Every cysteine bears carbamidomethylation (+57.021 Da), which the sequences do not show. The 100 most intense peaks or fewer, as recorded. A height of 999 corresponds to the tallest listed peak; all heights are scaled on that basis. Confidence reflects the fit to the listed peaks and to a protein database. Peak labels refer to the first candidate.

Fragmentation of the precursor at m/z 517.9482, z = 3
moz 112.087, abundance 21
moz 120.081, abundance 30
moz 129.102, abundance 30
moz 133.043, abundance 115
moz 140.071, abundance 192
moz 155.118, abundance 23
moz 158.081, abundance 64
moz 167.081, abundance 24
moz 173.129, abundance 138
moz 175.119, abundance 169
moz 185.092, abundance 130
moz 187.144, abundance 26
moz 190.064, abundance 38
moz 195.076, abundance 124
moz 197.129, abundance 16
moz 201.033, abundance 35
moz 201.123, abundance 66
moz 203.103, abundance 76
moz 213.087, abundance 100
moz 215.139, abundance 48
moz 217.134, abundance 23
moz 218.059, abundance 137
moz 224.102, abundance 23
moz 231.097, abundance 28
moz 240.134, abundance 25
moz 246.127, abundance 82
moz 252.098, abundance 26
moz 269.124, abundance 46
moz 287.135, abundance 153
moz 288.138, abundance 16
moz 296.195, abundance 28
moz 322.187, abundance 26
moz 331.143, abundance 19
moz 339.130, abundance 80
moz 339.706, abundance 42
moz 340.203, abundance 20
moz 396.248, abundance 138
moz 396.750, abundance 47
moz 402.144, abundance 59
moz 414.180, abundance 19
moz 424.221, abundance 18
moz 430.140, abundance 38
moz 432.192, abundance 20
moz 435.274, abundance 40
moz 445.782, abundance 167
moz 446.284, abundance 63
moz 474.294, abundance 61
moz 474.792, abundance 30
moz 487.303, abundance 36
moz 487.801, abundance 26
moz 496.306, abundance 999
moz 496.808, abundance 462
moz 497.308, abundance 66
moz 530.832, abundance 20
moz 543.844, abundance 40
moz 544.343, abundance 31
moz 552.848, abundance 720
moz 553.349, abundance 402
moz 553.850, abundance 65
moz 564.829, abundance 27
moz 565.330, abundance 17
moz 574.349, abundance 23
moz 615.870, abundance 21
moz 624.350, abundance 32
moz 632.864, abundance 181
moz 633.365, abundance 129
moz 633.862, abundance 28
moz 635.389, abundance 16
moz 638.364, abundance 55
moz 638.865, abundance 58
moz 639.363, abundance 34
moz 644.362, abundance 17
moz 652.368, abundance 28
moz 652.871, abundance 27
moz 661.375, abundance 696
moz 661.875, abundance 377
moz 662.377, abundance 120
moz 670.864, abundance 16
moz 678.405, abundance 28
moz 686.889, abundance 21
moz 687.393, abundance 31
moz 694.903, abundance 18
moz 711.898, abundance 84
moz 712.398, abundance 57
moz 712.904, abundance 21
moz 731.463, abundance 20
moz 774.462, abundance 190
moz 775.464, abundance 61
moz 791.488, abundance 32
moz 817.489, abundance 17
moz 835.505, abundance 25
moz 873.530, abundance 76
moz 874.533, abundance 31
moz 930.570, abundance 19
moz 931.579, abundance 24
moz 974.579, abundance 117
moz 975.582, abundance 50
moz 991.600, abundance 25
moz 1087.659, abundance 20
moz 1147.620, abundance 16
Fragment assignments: 112.087 is imm. R-17, 120.081 is imm. F, 133.043 is imm. C(cam), 173.129 is int(TV-28), 175.119 is y1, 187.144 is int(IT-28), 190.064 is int(GC-28), 197.129 is int(IT-18), 201.123 is int(TV), 203.103 is a2, 213.087 is b2-18, 215.139 is int(IT), 218.059 is int(GC), 231.097 is b2, 322.187 is y2, 331.143 is int(GCI), 339.706 is y5^2, 396.248 is y6^2, 396.750 is y6^2 isotope, 430.140 is b4-18, 432.192 is int(TGCI), 435.274 is y3, 445.782 is y7^2, 446.284 is y7^2 isotope, 487.303 is y8-18^2, 487.801 is y8-18^2 isotope, 496.306 is y8^2, 496.808 is y8^2 isotope, 497.308 is y8^2 2nd isotope, 543.844 is y9-18^2, 544.343 is y9-18^2 isotope, 552.848 is y9^2, 553.349 is y9^2 isotope, 553.850 is y9^2 2nd isotope, 574.349 is y4-17, 624.350 is y10-17^2, 632.864 is y10^2, 633.365 is y10^2 isotope, 633.862 is y10^2 2nd isotope, 652.368 is y11-18^2, 652.871 is y11-18^2 isotope, 661.375 is y11^2, 661.875 is y11^2 isotope, 662.377 is y11^2 2nd isotope, 678.405 is y5, 711.898 is y12^2, 712.398 is y12^2 isotope, 712.904 is y12^2 2nd isotope, 774.462 is y6-17, 775.464 is y6-17 isotope, 791.488 is y6, 873.530 is y7-17, 874.533 is y7-17 isotope, 974.579 is y8-17, 975.582 is y8-17 isotope, 991.600 is y8, 1087.659 is y9-17
Sequence: ETGCITVLSRLFR, secure, 99%
Calculated mass: 1550.8239 Da | Mass error: -0.7 ppm | Observed mass: 1550.823 Da | Residues whose order the peaks leave open: S9-R10

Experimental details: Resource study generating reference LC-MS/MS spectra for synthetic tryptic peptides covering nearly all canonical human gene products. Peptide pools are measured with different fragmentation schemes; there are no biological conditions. Sample details: run type: standard. MS/MS fragmentation: HCD. No biological sample was used; the peptides were synthesised.